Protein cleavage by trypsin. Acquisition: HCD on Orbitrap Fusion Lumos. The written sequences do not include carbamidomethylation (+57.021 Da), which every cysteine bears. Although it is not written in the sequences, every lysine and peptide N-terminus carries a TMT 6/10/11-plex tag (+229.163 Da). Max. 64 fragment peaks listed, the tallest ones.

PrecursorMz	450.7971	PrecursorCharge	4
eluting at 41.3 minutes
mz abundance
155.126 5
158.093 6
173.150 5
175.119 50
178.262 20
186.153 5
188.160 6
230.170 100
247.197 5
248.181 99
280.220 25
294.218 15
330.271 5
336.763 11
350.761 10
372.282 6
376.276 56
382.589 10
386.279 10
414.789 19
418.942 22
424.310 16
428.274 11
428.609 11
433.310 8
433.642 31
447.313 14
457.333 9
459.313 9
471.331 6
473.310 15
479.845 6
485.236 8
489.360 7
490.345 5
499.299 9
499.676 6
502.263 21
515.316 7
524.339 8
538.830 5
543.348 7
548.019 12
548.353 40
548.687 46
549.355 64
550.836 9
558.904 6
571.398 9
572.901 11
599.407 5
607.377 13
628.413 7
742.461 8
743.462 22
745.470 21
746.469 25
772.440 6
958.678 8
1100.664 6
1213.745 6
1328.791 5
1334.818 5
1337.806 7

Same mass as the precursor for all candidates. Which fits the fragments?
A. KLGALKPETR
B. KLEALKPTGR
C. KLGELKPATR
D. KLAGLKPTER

D, peptide KLAGLKPTER. Matched b and y ions per candidate: 11 for A, 7 for B, 7 for C and 14 for D.

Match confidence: firm
Peaks accounted for: y1-NH3 158.093, y1 175.119, tag ion 230.170, b1 2+ 294.218, b2 2+ 350.761, b3 2+ 386.279, b4 2+ 414.789, b6 3+ 433.642, b5 2+ 471.331, y4-NH3 485.236, b8 3+ 499.676, y4 502.263, y7 2+ 515.316, y8 2+ 550.836, int AGLK 599.407, y9 2+ 607.377, y8 1100.664, y9 1213.745